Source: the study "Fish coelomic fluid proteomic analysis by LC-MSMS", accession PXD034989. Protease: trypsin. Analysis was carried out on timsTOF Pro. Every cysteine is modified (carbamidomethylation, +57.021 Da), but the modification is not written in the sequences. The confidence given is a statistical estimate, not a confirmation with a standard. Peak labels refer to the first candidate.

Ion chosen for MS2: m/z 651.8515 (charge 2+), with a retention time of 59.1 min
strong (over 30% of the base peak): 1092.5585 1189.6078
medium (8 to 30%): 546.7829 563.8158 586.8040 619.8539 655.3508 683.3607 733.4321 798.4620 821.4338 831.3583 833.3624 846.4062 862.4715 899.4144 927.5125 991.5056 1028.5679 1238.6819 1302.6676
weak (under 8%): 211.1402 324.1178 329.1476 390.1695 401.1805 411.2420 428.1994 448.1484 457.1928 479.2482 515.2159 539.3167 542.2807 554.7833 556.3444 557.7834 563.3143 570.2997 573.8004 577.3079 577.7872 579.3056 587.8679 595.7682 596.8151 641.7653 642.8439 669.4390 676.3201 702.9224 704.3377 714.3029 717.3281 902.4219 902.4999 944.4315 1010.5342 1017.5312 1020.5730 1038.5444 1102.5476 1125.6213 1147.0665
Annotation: 733.4321 y6; 862.4715 y7; 991.5056 y8; 1092.5585 y9; 546.7829 y9²⁺; 1189.6078 y10; 211.1402 b2; 683.3607 b6; 944.4315 b8; 556.3444 y5-CH4SO; 927.5125 y8-CH4SO; 586.8040 y10-NH3²⁺; 619.8539 precursor-CH4SO²⁺; 642.8439 precursor-H2O²⁺; 390.1695 internal-EIM(+15.99); 457.1928 internal-PTEE
Suggested sequence: IPTEEIM(+15.99)NVLK
Posterior probability: 99%
Modifications: oxidation on M7
Intensity explained: 51%
Backbone bonds with an ion: 7 of 10
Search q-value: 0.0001